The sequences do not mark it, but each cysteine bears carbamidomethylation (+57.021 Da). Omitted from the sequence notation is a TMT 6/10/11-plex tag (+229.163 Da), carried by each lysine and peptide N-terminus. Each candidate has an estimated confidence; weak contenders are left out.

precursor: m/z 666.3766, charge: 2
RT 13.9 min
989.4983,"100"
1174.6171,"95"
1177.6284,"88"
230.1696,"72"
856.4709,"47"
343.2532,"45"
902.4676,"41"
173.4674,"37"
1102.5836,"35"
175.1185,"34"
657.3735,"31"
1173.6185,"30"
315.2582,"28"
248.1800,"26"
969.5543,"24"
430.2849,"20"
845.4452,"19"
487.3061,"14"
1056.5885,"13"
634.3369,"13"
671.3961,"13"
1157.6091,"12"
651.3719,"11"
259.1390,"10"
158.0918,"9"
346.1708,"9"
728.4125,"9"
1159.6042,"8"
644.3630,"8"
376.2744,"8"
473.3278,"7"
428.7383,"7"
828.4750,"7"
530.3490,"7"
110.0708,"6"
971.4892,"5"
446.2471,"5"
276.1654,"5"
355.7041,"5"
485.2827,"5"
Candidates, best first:
#1 LSGPSGQLSTR (99%)
Theoretical neutral mass: 1330.7408 Da
Precursor mass error: -1.6 ppm
Cleavages seen: 9 of 10
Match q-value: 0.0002
Source protein: Phosphatase-like protein (CTHT_0021450, G0S3J2)
Taxon: Chaetomium thermophilum
Neutral mass: 1330.739 Da
Order not fixed by the main ion series: P4-S5
Matched peaks: {"y(1)-NH3": 158.09, "y(1)": 175.12, "tag ion": 230.17, "y(2)-NH3": 259.14, "y(2)": 276.17, "a(1)": 315.26, "b(1)": 343.25, "y(3)-NH3": 346.17, "b(2)": 430.28, "b(3)": 487.31, "prec-H2O^2": 657.37, "b(5)": 671.40, "b(6)": 728.41, "a(7)": 828.48, "y(8)": 845.45, "b(7)": 856.47, "y(9)": 902.47, "b(8)": 969.55, "y(10)-H2O": 971.49, "y(10)": 989.50, "b(9)": 1056.59}

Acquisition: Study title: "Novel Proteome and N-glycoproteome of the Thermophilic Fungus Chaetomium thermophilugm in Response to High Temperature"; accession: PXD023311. The sample comes from Thermochaetoides thermophila. Experimental condition: strain: CGMCC 3.17990; material: mycelium; medium: CCM medium; time: 3 days growth; temperature: 30, 50 and 55 °C mixed in one TMT set; fraction: 3. Peptides were produced with trypsin as the protease. Instrument: Q Exactive Plus, HCD.